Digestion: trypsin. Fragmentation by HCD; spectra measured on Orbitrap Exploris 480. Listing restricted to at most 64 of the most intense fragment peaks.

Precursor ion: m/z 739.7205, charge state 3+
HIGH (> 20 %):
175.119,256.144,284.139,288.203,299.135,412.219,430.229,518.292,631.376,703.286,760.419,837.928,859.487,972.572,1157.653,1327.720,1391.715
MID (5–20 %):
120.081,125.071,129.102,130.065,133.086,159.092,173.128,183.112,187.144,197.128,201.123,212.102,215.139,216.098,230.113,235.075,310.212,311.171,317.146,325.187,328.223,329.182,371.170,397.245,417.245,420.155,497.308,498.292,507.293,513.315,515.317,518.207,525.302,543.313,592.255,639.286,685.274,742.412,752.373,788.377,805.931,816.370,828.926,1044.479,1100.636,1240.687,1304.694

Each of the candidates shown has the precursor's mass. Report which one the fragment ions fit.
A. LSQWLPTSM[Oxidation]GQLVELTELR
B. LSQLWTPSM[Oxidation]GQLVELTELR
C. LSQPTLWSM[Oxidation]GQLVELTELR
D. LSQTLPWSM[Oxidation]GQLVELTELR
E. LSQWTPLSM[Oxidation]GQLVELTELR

Chosen: D (LSQTLPWSM[Oxidation]GQLVELTELR). Match counts for b and y ions: 14 for A, 14 for B, 14 for C, 17 for D and 14 for E.

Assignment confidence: 0.99
Ion assignments:
m/z 760.42: y6
m/z 859.49: y7
m/z 972.57: y8
m/z 631.38: y5
m/z 412.22: b4-H2O
m/z 1157.65: y10
m/z 284.14: internal PW
m/z 256.14: internal PW-CO
m/z 1327.72: y12-CH4SO
m/z 518.29: y4
m/z 288.20: y2
m/z 837.93: y14++
m/z 703.29: internal PWSM[Oxidation]GQ
m/z 1391.72: y12
m/z 299.14: internal SQT-H2O
m/z 430.23: b4
m/z 175.12: y1
m/z 525.30: b5-H2O
m/z 159.09: immonium W
m/z 212.10: internal QT-H2O
m/z 543.31: b5
m/z 215.14: internal TL
m/z 216.10: internal SQ
m/z 183.11: b2-H2O
m/z 371.17: internal PWS
m/z 805.93: y14-CH4SO++
m/z 515.32: a5
m/z 1100.64: y9
m/z 317.15: internal SQT
m/z 201.12: b2
m/z 197.13: internal TL-H2O
m/z 417.25: y3
m/z 173.13: a2
m/z 329.18: b3
m/z 187.14: internal TL-CO
m/z 1240.69: y11-CH4SO
m/z 1304.69: y11
m/z 518.21: internal PWSM[Oxidation]
m/z 311.17: b3-H2O
m/z 828.93: y14-H2O++
m/z 230.11: internal QT
m/z 420.16: internal SM[Oxidation]GQ
m/z 742.41: y6-H2O
m/z 235.08: internal SM[Oxidation]